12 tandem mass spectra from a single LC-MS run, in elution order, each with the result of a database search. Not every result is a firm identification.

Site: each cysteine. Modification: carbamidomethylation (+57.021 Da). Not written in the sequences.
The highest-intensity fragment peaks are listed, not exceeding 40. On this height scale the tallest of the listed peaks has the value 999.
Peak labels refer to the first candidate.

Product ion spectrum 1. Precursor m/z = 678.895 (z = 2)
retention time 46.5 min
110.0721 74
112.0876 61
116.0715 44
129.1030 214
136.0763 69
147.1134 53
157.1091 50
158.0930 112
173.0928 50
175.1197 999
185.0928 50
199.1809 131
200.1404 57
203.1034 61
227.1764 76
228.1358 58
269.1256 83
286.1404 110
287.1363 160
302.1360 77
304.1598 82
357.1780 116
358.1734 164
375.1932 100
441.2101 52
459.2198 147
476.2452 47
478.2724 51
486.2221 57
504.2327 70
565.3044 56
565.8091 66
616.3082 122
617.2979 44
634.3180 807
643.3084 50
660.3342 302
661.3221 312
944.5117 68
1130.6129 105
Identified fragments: 147.1134 -> y1, 944.5117 -> y8, 1130.6129 -> y10, 565.8091 -> y10²⁺, 227.1764 -> b2, 129.1030 -> y1-H2O, 199.1809 -> a2
Top candidate: ILSVDETIKNPK
How sure: low
Precursor neutral mass: 1355.775 Da

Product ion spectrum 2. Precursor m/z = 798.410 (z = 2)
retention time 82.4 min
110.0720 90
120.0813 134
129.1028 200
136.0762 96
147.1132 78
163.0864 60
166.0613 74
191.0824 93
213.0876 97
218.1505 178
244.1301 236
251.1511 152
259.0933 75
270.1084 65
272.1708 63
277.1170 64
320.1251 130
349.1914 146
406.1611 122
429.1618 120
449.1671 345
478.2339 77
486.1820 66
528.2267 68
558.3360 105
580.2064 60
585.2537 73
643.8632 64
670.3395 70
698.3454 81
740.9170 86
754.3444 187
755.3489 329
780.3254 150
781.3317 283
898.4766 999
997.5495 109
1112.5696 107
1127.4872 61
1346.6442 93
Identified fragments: 558.3360 -> y6, 898.4766 -> y10, 997.5495 -> y11, 1112.5696 -> y12, 698.3454 -> b7, 1346.6442 -> b15-H2O, 670.3395 -> a7, 270.1084 -> internal GPD, 429.1618 -> internal PDTD
Top candidate: IGPDTDVPAGDIGVGGR
How sure: fairly high
Chemical formula: C67H110N20O25; Monoisotopic mass: 1594.7951 Da; Intensity explained: 31%; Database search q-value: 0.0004; Precursor neutral mass: 1594.805 Da; Residues whose order the peaks leave open: I1-T5, P8-D11, I12-R17

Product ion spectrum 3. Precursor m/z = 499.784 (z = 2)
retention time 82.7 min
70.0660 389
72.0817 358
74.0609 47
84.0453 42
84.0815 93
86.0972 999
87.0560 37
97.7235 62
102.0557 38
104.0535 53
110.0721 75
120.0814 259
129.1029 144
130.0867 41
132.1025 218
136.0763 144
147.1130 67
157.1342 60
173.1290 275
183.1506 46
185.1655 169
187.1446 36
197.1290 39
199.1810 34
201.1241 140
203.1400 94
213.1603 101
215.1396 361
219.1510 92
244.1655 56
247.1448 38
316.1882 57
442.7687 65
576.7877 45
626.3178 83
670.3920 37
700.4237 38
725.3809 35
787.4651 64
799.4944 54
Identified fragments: 132.1025 -> y1, 203.1400 -> y2, 213.1603 -> b2, 725.3809 -> b7, 185.1655 -> a2, 70.0660 -> imm(P), 72.0817 -> imm(V), 74.0609 -> imm(T), 84.0453 -> imm(E-H2O), 86.0972 -> imm(L/I), 87.0560 -> imm(N), 102.0557 -> imm(E)
Top candidate: VINEPTAAAL
How sure: low
Precursor neutral mass: 997.553 Da

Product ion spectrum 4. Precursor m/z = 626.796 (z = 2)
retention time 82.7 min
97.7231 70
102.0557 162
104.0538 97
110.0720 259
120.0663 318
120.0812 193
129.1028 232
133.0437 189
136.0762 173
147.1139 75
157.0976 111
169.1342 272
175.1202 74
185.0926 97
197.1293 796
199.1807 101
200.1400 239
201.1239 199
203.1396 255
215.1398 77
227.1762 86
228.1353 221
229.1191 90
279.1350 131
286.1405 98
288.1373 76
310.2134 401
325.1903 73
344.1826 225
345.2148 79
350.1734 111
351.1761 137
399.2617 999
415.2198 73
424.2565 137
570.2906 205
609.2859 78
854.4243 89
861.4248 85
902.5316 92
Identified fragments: 120.0663 -> y1, 102.0557 -> y1-H2O, 201.1239 -> y2-H2O, 185.0926 -> b2-H2O, 104.0538 -> imm(M)
Top candidate: TTGIVMDSGDGVT
How sure: low
Precursor neutral mass: 1251.577 Da

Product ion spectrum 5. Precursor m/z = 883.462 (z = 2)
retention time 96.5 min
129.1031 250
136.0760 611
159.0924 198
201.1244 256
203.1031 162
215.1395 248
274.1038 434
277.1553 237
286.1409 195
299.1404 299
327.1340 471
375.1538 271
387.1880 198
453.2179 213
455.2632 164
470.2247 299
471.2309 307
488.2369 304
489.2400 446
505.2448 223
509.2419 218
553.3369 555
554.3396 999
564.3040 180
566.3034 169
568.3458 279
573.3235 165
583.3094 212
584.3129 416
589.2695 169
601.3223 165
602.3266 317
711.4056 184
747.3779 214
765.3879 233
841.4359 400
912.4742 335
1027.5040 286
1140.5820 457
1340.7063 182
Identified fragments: 841.4359 -> y7, 912.4742 -> y8, 1027.5040 -> y9, 1140.5820 -> y10, 1340.7063 -> y12, 327.1340 -> b2, 505.2448 -> y9-H2O²⁺, 509.2419 -> b4-H2O, 299.1404 -> a2, 136.0760 -> imm(Y)
Top candidate: YYVTVIDAPGHRDFI
How sure: fairly high
Chemical formula: C83H120N20O23; Monoisotopic mass: 1764.8835 Da; Intensity explained: 29%; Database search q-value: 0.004; Precursor neutral mass: 1764.909 Da; Residues whose order the peaks leave open: T4-V5, P9-I15

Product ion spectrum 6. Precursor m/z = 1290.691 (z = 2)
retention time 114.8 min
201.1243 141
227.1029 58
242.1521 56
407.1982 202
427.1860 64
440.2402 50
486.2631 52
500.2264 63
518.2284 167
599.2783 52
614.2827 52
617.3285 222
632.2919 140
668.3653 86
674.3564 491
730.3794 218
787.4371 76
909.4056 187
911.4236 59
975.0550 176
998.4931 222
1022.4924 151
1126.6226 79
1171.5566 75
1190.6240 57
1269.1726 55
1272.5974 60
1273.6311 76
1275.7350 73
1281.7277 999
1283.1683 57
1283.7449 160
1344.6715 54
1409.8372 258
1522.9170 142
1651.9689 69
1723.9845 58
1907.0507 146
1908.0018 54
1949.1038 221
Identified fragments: 407.1982 -> y3, 617.3285 -> y5, 674.3564 -> y6, 787.4371 -> y7, 1281.7277 -> y12, 1409.8372 -> y13, 1522.9170 -> y14, 1651.9689 -> y15, 1949.1038 -> y18, 975.0550 -> y18²⁺, 1190.6240 -> y22²⁺, 201.1243 -> b2, 632.2919 -> b6, 1171.5566 -> b11, 1907.0507 -> b18, 500.2264 -> b5-H2O, 614.2827 -> b6-H2O, 911.4236 -> b9-H2O, 227.1029 -> internal PE, 427.1860 -> internal PEAE, 668.3653 -> internal PEAELK
Top candidate: TVETSNPEAELKPGLNLLGPIMEK
How sure: fairly high
Chemical formula: C113H190N28O38S; Monoisotopic mass: 2579.3517 Da; Intensity explained: 67%; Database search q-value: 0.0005; Precursor neutral mass: 2579.367 Da; Residues whose order the peaks leave open: T1-V2, E3-N6, P7-A9, P13-L17, P20-I21, M22-K24

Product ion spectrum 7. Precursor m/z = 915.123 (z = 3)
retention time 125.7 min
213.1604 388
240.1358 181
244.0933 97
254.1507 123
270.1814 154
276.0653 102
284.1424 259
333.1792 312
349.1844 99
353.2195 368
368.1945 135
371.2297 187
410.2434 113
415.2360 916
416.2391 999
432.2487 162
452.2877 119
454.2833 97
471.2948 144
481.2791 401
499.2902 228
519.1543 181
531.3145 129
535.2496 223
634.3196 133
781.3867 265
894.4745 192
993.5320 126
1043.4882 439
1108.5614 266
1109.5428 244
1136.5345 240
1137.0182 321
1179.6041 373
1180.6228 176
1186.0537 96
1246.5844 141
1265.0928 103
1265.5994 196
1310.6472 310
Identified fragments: 333.1792 -> y3, 432.2487 -> y4, 531.3145 -> y5, 1109.5428 -> y9, 1246.5844 -> y10, 1043.4882 -> y17²⁺, 1136.5345 -> y19²⁺, 1186.0537 -> y20²⁺, 1265.0928 -> y22²⁺, 213.1604 -> b2, 270.1814 -> b3, 371.2297 -> b4, 353.2195 -> b4-H2O, 452.2877 -> b5-H2O, 1265.5994 -> y22²⁺ M+1
Top candidate: VLGTVGEPINEEAWHWYNDVVGEK via the M+2 peak
How sure: fairly high
Chemical formula: C125H181N31O39; Monoisotopic mass: 2740.3133 Da; Intensity explained: 34%; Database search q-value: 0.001; Precursor neutral mass: 2742.347 Da (M+2 peak); Residues whose order the peaks leave open: V1-L2, G6-E7, P8-W14, W16-D19, G22-K24

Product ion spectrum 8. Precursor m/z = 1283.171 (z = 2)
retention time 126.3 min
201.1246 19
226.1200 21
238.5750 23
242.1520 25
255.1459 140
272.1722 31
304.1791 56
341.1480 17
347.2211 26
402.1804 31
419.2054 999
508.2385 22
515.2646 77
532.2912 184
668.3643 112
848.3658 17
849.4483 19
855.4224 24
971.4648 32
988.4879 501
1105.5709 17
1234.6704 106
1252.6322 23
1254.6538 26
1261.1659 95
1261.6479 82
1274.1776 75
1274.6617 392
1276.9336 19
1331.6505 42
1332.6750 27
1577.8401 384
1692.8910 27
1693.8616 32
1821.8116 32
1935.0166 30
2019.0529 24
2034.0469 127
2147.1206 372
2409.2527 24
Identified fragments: 272.1722 -> y2, 532.2912 -> y4, 1234.6704 -> y10, 1577.8401 -> y13, 1692.8910 -> y14, 2019.0529 -> y17, 2147.1206 -> y19, 2409.2527 -> y21, 304.1791 -> b2, 419.2054 -> b3, 988.4879 -> b9, 1331.6505 -> b12, 2034.0469 -> b18, 255.1459 -> y2-NH3, 515.2646 -> y4-NH3, 402.1804 -> b3-NH3, 971.4648 -> b9-NH3, 1274.1776 -> p-H2O²⁺, 1274.6617 -> p-NH3²⁺, 242.1520 -> internal GAL
Top candidate: RFDGALNVDLTEFQTNLVPYPR
How sure: fairly high
Chemical formula: C116H177N31O35; Monoisotopic mass: 2564.3023 Da; Intensity explained: 84%; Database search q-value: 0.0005; Precursor neutral mass: 2564.327 Da; Residues whose order the peaks leave open: G4-A5, L6-V8, L10-E12, F13-V18, P19-Y20, P21-R22

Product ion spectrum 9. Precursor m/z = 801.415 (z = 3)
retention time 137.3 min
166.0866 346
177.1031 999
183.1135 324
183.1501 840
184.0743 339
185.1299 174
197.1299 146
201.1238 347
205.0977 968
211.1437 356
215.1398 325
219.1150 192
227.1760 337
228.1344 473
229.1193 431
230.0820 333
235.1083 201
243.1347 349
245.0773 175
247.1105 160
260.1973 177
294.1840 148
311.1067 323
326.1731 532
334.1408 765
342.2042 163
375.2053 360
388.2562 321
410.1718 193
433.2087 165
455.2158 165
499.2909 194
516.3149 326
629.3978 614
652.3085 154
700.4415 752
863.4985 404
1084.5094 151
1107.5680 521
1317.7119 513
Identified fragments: 260.1973 -> y2, 388.2562 -> y3, 516.3149 -> y4, 629.3978 -> y5, 700.4415 -> y6, 863.4985 -> y7, 1107.5680 -> y9, 1317.7119 -> y11, 205.0977 -> b2, 334.1408 -> b3, 433.2087 -> b4, 1084.5094 -> b9, 499.2909 -> y4-NH3, 342.2042 -> y6-NH3²⁺, 177.1031 -> a2, 183.1501 -> internal PI-CO, 185.1299 -> internal AI, 201.1238 -> internal EV-CO, 211.1437 -> internal PI, 219.1150 -> internal M[Oxidation]V-CO, 229.1193 -> internal EV, 235.1083 -> internal YA, 245.0773 -> internal DE, 247.1105 -> internal M[Oxidation]V, 311.1067 -> internal YM[Oxidation], 326.1731 -> internal VEP, 410.1718 -> internal YM[Oxidation]V, 455.2158 -> internal EPID
Top candidate: GFEVLYM[Oxidation]VEPIDEYAIQQLK via the M+1 peak
How sure: high
Chemical formula: C111H169N23O34S; Monoisotopic mass: 2400.1923 Da; Intensity explained: 75%; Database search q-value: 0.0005; Precursor neutral mass: 2401.223 Da (M+1 peak); Residues whose order the peaks leave open: G1-F2, L5-E9, P10-I11, D12-E13, L19-K20

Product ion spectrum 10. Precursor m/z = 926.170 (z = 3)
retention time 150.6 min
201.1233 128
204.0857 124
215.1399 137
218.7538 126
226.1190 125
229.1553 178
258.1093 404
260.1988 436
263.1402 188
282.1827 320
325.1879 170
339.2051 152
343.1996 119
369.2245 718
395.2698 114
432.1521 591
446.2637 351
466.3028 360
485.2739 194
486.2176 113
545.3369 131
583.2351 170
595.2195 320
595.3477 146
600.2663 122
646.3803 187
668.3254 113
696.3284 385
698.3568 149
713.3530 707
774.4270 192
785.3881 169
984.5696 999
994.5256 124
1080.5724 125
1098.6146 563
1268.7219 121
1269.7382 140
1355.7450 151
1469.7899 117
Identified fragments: 260.1988 -> y2, 446.2637 -> y4, 545.3369 -> y5, 646.3803 -> y6, 774.4270 -> y7, 984.5696 -> y9, 1098.6146 -> y10, 1268.7219 -> y12, 1355.7450 -> y13, 1469.7899 -> y14, 258.1093 -> b3, 486.2176 -> b5, 600.2663 -> b6, 713.3530 -> b7, 994.5256 -> b10, 583.2351 -> b6-NH3, 696.3284 -> b7-NH3, 201.1233 -> internal TV, 282.1827 -> internal PLA, 325.1879 -> internal NIP, 339.2051 -> internal PIQ, 343.1996 -> internal IQT, 395.2698 -> internal IPLA, 466.3028 -> internal PLALA, 595.3477 -> internal PLALAE
Top candidate: ADALDNIPLALAENSGLNPIQTVADIK
How sure: high
Chemical formula: C121H202N32O42; Monoisotopic mass: 2775.4654 Da; Intensity explained: 67%; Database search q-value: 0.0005; Precursor neutral mass: 2775.488 Da; Residues whose order the peaks leave open: A1-A3, L4-D5, P8-A10, L11-E13, G16-L17, P19-I20, A24-D25, I26-K27

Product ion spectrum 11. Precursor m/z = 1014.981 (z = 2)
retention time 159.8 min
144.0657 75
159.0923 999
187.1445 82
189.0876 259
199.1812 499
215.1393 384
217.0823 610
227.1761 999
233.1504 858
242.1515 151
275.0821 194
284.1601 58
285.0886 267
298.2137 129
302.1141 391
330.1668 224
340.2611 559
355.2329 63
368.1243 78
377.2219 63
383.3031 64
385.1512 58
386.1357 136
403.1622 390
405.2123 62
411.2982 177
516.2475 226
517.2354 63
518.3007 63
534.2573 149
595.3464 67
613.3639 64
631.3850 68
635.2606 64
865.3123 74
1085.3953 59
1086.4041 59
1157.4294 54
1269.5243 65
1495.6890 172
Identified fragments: 233.1504 -> y2, 534.2573 -> y4, 227.1761 -> b2, 340.2611 -> b3, 411.2982 -> b4, 631.3850 -> b6, 1495.6890 -> b13, 215.1393 -> y2-H2O, 330.1668 -> y3-H2O, 516.2475 -> y4-H2O, 199.1812 -> a2, 383.3031 -> a4, 189.0876 -> internal DT-CO, 217.0823 -> internal DT, 242.1515 -> internal LAG, 275.0821 -> internal NC, 298.2137 -> internal LLA, 302.1141 -> internal WD, 355.2329 -> internal LLAG, 385.1512 -> internal WDT-H2O, 403.1622 -> internal WDT, 405.2123 -> internal LAGY, 159.0923 -> imm(W)
Top candidate: LLLAGYDDFNCNVWDTL
How sure: fairly high
Chemical formula: C92H133N21O29S; Monoisotopic mass: 2027.9299 Da; Intensity explained: 85%; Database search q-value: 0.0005; Precursor neutral mass: 2027.947 Da; Residues whose order the peaks leave open: G5-Y6, D7-V13, W14-D15, T16-L17

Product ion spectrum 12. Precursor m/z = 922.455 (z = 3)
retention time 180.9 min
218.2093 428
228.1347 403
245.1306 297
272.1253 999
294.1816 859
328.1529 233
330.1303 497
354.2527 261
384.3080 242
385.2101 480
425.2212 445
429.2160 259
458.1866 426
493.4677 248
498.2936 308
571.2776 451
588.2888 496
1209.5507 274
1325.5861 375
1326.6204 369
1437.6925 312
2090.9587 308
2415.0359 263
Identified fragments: 294.1816 -> y2, 425.2212 -> y3, 588.2888 -> y4, 1209.5507 -> y9, 1437.6925 -> y11, 330.1303 -> b3, 458.1866 -> b4, 571.2776 -> b5, 228.1347 -> internal VQ, 245.1306 -> internal PF
Top candidate: DDVQIVAINDPFIDLDYMVYMFK via the M+1 peak
How sure: fairly high
Chemical formula: C128H190N26O38S2; Monoisotopic mass: 2763.3176 Da; Intensity explained: 48%; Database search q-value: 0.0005; Precursor neutral mass: 2764.343 Da (M+1 peak); Residues whose order the peaks leave open: D1-V3, V6-F12, I13-D14, L15-V19, F22-K23

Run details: Taxon: Nematostella vectensis. Three female polyps per tube frozen in liquid nitrogen, lysed in 8 M urea/400 mM ammonium bicarbonate, centrifuged, BCA assay; 10 µg protein analysed by LC-MS/MS on Q Exactive Plus, label-free quantification, technical triplicates. Recorded for this sample: material: whole polyps (3 females pooled); strain: North Carolina population; treatment: control (20 °C, normal conditions). enzyme=trypsin. Fragmentation: HCD.